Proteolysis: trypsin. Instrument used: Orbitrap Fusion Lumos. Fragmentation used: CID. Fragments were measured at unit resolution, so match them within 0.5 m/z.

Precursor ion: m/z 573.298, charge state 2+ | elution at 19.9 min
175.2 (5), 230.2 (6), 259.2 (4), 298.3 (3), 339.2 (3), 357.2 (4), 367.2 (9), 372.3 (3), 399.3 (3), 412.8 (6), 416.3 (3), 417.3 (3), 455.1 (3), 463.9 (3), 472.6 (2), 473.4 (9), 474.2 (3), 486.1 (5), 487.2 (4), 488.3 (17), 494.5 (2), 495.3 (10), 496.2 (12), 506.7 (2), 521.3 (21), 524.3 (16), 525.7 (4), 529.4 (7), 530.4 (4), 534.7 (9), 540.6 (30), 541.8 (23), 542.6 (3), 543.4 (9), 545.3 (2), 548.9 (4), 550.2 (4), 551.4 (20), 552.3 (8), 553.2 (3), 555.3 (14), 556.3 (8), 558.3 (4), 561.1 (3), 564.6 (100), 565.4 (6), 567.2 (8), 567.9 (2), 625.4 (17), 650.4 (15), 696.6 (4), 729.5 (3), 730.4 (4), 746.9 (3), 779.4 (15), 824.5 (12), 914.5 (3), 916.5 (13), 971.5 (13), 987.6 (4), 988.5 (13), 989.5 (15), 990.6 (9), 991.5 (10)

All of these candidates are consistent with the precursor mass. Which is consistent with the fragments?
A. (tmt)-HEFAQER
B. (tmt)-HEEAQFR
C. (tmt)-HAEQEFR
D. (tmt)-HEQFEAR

Select B ((tmt)-HEEAQFR). Matches among the b and y ions: 7 for A, 12 for B, 8 for C and 7 for D.

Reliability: high, 98%
Marked peaks: 175.2 y1 +R, 521.3 y4 +AQF, 650.4 y5 +E, 779.4 y6 +E, 367.2 b1 +(tmt)-H, 496.2 b2 +E, 625.4 b3 +E, 824.5 b5 +AQ, 971.5 b6 +F, 339.2 a1, 564.6 precursor-H2O^2+